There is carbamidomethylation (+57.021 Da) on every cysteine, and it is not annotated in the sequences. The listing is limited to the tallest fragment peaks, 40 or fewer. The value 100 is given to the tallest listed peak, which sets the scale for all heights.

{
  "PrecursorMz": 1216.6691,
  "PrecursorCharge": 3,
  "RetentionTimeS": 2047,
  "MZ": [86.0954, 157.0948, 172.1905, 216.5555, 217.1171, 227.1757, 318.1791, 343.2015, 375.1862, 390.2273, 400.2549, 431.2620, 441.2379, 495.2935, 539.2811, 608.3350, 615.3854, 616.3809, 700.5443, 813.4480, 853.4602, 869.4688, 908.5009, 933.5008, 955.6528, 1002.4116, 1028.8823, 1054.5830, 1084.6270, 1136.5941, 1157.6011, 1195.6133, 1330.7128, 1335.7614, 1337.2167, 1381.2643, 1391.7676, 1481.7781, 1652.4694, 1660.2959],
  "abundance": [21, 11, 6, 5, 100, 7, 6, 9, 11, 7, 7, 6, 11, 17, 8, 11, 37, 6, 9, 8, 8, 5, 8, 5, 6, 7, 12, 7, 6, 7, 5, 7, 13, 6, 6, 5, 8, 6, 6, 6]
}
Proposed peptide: LLAFGIPLDNVGFKPLETAVVGQTLGQGPAGLVGTPT - 60%
Observed mass: 3646.985 Da
Peak identities:
m/z 217.1171: y2
m/z 375.1862: y4
m/z 869.4688: y10
m/z 227.1757: b2
m/z 615.3854: b6
m/z 1054.5830: b10
m/z 1381.2643: b27-H2O²⁺
m/z 157.0948: VG internal
m/z 318.1791: FGI internal
m/z 495.2935: PAGLVG internal
m/z 539.2811: PLDNV internal
m/z 86.0954: imm. L/I

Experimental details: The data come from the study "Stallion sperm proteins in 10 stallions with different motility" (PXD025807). The sample analysed here came from Equus caballus. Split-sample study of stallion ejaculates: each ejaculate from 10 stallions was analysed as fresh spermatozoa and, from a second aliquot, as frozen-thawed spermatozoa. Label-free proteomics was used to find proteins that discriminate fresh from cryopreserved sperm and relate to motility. The sample: material: spermatozoa; method: reversed-phase UHPLC, positive ESI, Q-TOF, auto MS/MS, label-free. Proteins were cut into peptides with trypsin. Ion dissociation was performed by CID.